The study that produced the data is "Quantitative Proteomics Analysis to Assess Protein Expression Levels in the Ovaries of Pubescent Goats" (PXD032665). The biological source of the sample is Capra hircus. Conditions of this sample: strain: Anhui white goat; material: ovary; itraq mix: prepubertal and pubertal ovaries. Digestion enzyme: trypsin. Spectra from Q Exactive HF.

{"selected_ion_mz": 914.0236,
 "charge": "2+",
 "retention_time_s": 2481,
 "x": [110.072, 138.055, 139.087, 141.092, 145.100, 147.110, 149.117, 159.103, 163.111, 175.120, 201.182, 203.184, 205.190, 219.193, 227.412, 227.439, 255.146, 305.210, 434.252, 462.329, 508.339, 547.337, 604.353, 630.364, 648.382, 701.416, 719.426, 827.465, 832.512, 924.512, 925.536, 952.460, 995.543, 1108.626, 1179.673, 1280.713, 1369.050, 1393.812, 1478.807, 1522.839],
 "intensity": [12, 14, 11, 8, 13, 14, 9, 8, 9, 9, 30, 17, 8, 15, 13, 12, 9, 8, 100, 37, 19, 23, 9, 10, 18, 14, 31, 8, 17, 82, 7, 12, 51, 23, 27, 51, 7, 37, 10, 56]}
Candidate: [iTRAQ8plex]-EITALAPSTM[Carbamidomethyl]K[iTRAQ8plex]
Match confidence: favoured
Observed mass: 1826.033 Da
Ion assignments:
y4 827.465
y5 924.512
y6 995.543
y7 1108.626
y8 1179.673
y9 1280.713
y10 1393.812
b1 434.252
b2 547.337
b3 648.382
b4 719.426
b5 832.512
b4-H2O 701.416
whole tag 305.210